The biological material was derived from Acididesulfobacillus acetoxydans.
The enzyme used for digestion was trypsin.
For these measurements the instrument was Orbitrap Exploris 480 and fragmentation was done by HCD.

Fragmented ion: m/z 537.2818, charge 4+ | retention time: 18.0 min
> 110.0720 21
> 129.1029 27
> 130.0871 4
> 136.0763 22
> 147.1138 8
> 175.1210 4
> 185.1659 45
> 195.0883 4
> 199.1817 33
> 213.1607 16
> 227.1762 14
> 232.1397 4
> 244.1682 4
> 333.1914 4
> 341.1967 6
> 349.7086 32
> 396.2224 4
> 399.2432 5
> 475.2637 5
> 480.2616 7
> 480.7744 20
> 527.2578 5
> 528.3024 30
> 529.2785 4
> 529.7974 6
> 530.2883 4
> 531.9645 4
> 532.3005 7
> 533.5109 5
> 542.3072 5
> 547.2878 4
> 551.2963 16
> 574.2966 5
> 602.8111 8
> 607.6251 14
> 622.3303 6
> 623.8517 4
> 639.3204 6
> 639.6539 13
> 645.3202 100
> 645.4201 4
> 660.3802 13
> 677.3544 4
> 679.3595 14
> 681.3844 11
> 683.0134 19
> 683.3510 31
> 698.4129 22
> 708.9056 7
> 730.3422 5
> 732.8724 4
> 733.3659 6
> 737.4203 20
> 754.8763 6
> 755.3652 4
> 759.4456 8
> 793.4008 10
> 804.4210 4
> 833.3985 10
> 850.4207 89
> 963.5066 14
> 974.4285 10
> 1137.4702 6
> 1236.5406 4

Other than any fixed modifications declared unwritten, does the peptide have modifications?
Modifications to report: none.

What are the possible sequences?
  VILTRDEDEDYVPGGVRGR: 0.99

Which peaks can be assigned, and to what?
- y3+++, 130.0871
- immonium Y, 136.0763
- y1, 175.1210
- a2, 185.1659
- b2, 213.1607
- y2, 232.1397
- b6-NH3++, 341.1967
- y8++, 399.2432
- y9++, 480.7744
- y10-H2O++, 529.2785
- y11++, 602.8111
- y16+++, 607.6251
- y17+++, 645.3202
- y18+++, 683.0134
- y18+++ isotope, 683.3510
- b6, 698.4129

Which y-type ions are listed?
y1, y2, y3, y8, y9, y11, y16, y17 and y18.